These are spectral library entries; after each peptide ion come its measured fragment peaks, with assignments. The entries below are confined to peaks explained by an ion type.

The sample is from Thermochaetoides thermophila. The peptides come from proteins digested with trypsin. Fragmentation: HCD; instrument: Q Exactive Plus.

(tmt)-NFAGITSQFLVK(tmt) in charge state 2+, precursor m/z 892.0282
120.081 10 immonium F
230.170 86 whole tag
316.217 13 a1
344.212 56 b1
376.275 100 y1
463.286 29 a2
475.343 48 y2
491.280 52 b2
534.323 9 a3
562.318 49 b3
588.427 33 y3
619.339 62 b4
704.429 25 a5
732.424 57 b5
735.496 29 y4
833.471 28 b6
863.554 13 y5
883.023 13 precursor-H2O++
883.519 41 precursor-NH3++
902.495 6 b7-H2O
920.504 14 b7
950.586 25 y6
1020.568 6 a8
1030.551 8 b8-H2O
1048.562 29 b8
1051.634 39 y7
1164.714 7 y8
1195.629 26 b9
1221.739 23 y9
1292.783 14 y10
1308.715 20 b10
1407.784 12 b11
Posterior probability: 0.99

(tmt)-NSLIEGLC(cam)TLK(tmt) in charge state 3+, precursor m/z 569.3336
102.055 3 immonium E
133.043 14 immonium C(cam)
187.071 4 int(EG)
230.170 10 whole tag
234.090 4 int(C(cam)T-CO)
262.085 4 int(C(cam)T)
375.722 4 y4++
376.274 70 y1
431.244 12 b2
489.358 50 y2
516.333 6 a3
544.328 51 b3
572.395 3 y3-H2O
590.406 67 y3
629.417 4 a4
657.412 43 b4
750.436 47 y4
786.455 27 b5
843.475 100 b6
920.542 5 y6
928.564 8 a7
956.559 24 b7
Posterior probability: 0.99

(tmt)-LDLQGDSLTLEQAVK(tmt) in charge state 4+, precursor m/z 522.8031
101.071 5 immonium Q
187.144 8 int(LT-CO)
215.139 11 int(LT)
230.170 8 whole tag
238.175 4 y2++
240.097 7 int(EQ-H2O)
243.133 5 int(LE)
258.108 4 int(EQ)
260.087 4 int(GDS)
343.253 5 b1
344.180 4 int(TLE)
376.275 100 y1
458.280 86 b2
475.343 77 y2
543.369 5 a3
546.380 58 y3
571.364 59 b3
657.412 11 y4-NH3
674.439 26 y4
699.424 24 b4
756.443 7 b5
803.481 19 y5
854.445 5 b6-NH3
871.471 18 b6
916.566 8 y6
940.492 12 b7-H2O
958.503 17 b7
1017.613 5 y7
1071.586 5 b8
1154.625 11 b9-H2O
Posterior probability: 0.99

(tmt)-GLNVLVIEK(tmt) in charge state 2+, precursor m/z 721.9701
230.170 100 whole tag
287.190 21 b1
372.280 19 a2
376.275 76 y1
400.275 26 b2
505.317 46 y2
514.318 60 b3
585.391 35 a4
613.386 74 b4
618.402 69 y3
698.479 8 a5
712.966 16 precursor-H2O++
713.460 39 precursor-NH3++
717.470 60 y4
726.470 87 b5
825.539 79 b6
830.554 62 y5
929.624 18 y6
938.622 36 b7
1043.665 26 y7
1067.666 26 b8
Posterior probability: 0.99